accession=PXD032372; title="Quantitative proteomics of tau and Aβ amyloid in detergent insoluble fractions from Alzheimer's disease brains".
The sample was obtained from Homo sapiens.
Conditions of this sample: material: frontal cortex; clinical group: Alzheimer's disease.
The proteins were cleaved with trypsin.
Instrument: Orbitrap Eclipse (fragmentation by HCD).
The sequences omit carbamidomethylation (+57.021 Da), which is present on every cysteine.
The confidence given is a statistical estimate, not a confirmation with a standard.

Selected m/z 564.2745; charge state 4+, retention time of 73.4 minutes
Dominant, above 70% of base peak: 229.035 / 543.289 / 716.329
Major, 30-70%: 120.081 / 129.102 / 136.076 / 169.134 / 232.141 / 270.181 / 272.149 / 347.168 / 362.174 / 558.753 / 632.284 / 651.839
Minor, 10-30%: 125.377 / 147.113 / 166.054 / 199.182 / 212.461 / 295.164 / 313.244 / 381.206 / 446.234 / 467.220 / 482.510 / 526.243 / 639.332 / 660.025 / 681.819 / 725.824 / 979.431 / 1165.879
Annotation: 232.141 y2, 347.168 y3, 446.234 y4, 543.289 y5, 272.149 y5++, 979.431 b9, 558.753 b10++, 632.284 b11++, 681.819 b12++, 716.329 b13-H2O++, 120.081 imm. F, 136.076 imm. Y
Possible identities:
- TSAKEEDAFHFVSYVPVN[+0.9840]GR 90%
PTMs: deamidation on N18
Calculated monoisotopic mass: 2253.0702 Da
Precursor mass error: -0.6 ppm
Source protein: Ubiquitin carboxyl-terminal hydrolase isozyme L5 (UCHL5, Q9Y5K5)
Species: Homo sapiens
Precursor neutral mass: 2253.069 Da